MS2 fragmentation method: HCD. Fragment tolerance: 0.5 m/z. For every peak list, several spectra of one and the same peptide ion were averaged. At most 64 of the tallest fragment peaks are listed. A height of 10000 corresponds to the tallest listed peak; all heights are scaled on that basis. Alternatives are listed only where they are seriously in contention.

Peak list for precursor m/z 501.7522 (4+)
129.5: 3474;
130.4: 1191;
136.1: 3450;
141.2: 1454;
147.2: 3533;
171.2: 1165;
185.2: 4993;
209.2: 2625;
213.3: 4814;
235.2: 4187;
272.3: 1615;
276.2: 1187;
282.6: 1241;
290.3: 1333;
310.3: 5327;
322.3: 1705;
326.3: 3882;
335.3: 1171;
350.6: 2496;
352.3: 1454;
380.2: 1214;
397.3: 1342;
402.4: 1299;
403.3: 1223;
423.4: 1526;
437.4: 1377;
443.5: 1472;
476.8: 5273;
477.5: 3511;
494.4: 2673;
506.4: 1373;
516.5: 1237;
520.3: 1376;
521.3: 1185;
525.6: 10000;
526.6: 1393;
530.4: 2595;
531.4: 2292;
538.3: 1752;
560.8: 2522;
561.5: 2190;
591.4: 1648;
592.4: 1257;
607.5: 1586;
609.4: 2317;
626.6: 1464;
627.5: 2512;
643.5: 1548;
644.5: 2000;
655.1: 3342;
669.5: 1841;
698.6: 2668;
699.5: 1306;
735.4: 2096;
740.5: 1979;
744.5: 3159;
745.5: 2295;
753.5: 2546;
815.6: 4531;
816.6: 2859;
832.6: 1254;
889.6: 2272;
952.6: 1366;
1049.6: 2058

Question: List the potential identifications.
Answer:
1. GNAHGTASGMAPHAHLAIYK (0.99)

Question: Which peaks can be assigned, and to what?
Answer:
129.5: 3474 unknown;
130.4: 1191 unknown;
136.1: 3450 immonium Y;
141.2: 1454 unknown;
147.2: 3533 y1;
171.2: 1165 unknown;
185.2: 4993 unknown;
209.2: 2625 unknown;
213.3: 4814 unknown;
235.2: 4187 unknown;
272.3: 1615 unknown;
276.2: 1187 unknown;
282.6: 1241 unknown;
290.3: 1333 unknown;
310.3: 5327 y2;
322.3: 1705 unknown;
326.3: 3882 unknown;
335.3: 1171 unknown;
350.6: 2496 unknown;
352.3: 1454 a4;
380.2: 1214 b4;
397.3: 1342 unknown;
402.4: 1299 unknown;
403.3: 1223 unknown;
423.4: 1526 y3;
437.4: 1377 b5;
443.5: 1472 unknown;
476.8: 5273 y8(2+);
477.5: 3511 unknown;
494.4: 2673 y4;
506.4: 1373 unknown;
516.5: 1237 unknown;
520.3: 1376 b6-H2O;
521.3: 1185 unknown;
525.6: 10000 y9(2+);
526.6: 1393 unknown;
530.4: 2595 unknown;
531.4: 2292 unknown;
538.3: 1752 b6;
560.8: 2522 unknown;
561.5: 2190 unknown;
591.4: 1648 b7-H2O;
592.4: 1257 unknown;
607.5: 1586 y5;
609.4: 2317 b7;
626.6: 1464 y11(2+);
627.5: 2512 unknown;
643.5: 1548 unknown;
644.5: 2000 unknown;
655.1: 3342 y12(2+);
669.5: 1841 unknown;
698.6: 2668 y13(2+);
699.5: 1306 unknown;
735.4: 2096 b9-H2O;
740.5: 1979 unknown;
744.5: 3159 y6;
745.5: 2295 unknown;
753.5: 2546 b9;
815.6: 4531 y7;
816.6: 2859 y7 M+1;
832.6: 1254 unknown;
889.6: 2272 unknown;
952.6: 1366 y8;
1049.6: 2058 y9

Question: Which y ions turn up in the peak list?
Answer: y1, y2, y3, y4, y5, y6, y7, y8, y9, y11, y12 and y13.

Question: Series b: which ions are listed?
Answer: b4, b5, b6, b7 and b9.

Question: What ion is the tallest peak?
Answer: At m/z 525.6: y9(2+), corresponding to the last 9 residues (PHAHLAIYK), charge 2+.

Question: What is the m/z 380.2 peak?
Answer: The identity of the m/z 380.2 peak is b4: the first 4 residues (GNAH), charge 1+.